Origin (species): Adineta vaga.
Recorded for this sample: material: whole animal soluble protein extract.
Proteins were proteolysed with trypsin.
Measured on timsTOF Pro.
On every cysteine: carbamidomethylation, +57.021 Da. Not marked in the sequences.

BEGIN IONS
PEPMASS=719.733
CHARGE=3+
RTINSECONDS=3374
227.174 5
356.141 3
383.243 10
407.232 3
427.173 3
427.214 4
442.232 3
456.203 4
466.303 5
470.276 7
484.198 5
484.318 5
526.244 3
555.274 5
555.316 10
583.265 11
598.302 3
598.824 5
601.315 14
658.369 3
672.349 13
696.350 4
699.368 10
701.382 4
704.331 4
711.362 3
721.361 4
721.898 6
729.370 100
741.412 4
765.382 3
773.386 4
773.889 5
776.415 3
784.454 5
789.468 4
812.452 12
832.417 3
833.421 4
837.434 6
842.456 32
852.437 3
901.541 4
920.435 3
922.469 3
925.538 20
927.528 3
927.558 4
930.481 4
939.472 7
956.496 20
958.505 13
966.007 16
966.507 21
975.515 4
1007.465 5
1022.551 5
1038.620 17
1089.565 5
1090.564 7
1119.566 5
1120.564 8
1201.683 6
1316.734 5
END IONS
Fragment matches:
m/z 729.370: y7
m/z 842.456: y8
m/z 925.538: b9
m/z 956.496: y9
m/z 1038.620: b10
m/z 601.315: y5
m/z 672.349: y6
m/z 383.243: y3
m/z 470.276: y4
m/z 939.472: y9-NH3
m/z 1201.683: b11
m/z 1119.566: y10
m/z 1022.551: y19++
m/z 427.173: AMSH internal
m/z 711.362: y7-H2O
m/z 658.369: b12++
m/z 356.141: MSH internal
Leading candidate: IVASVKPTEIYNLGAMSHVK [very high, 99%]
Chemical formula: C97H161N25O28S
Theoretical neutral mass: 2156.1664 Da
Matched intensity: 50%
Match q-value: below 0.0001
Measured neutral mass: 2156.177 Da